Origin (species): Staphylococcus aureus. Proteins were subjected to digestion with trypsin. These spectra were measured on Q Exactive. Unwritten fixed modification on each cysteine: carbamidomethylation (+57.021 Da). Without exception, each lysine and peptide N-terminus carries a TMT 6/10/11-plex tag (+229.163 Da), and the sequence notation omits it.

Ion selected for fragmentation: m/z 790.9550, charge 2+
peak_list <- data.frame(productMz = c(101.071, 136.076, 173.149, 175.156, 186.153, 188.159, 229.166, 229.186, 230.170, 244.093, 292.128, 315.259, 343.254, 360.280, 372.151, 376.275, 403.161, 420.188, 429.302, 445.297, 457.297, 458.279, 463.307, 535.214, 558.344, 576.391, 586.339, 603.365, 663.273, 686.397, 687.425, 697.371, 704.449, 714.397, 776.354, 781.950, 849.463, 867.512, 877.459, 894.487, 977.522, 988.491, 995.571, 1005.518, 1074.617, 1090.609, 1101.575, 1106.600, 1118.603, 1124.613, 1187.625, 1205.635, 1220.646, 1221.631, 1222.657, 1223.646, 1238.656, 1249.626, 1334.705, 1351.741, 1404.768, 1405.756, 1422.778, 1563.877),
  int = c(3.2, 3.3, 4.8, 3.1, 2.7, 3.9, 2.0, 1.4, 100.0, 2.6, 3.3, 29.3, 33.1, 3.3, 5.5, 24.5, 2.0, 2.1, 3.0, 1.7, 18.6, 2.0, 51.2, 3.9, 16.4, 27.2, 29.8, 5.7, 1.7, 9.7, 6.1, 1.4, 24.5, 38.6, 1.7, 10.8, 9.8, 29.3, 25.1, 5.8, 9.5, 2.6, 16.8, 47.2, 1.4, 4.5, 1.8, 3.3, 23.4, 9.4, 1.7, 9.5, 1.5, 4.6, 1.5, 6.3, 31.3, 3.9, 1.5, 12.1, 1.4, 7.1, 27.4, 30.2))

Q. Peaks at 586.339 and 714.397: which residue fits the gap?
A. The residue mass of glutamine (Q) is 128.059, which matches the gap of 128.058.

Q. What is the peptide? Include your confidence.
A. INEQYQISK
Chance of being right: 0.99

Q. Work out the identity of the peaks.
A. 101.071 imm. Q, 136.076 imm. Y, 230.170 tag ion, 244.093 int(NE), 292.128 int(QY), 315.259 a1, 343.254 b1, 372.151 int(NEQ), 376.275 y1, 420.188 int(QYQ), 429.302 a2, 445.297 y2-H2O, 457.297 b2, 463.307 y2, 535.214 int(NEQY), 558.344 a3, 576.391 y3, 586.339 b3, 687.425 y4-NH3, 697.371 b4-NH3, 704.449 y4, 714.397 b4, 781.950 precursor-H2O^2, 849.463 a5, 867.512 y5, 877.459 b5, 977.522 a6, 988.491 b6-NH3, 995.571 y6, 1005.518 b6, 1090.609 a7, 1101.575 b7-NH3, 1106.600 y7-H2O, 1118.603 b7, 1124.613 y7, 1187.625 b8-H2O, 1205.635 b8, 1220.646 y8-H2O, 1221.631 y8-NH3, 1238.656 y8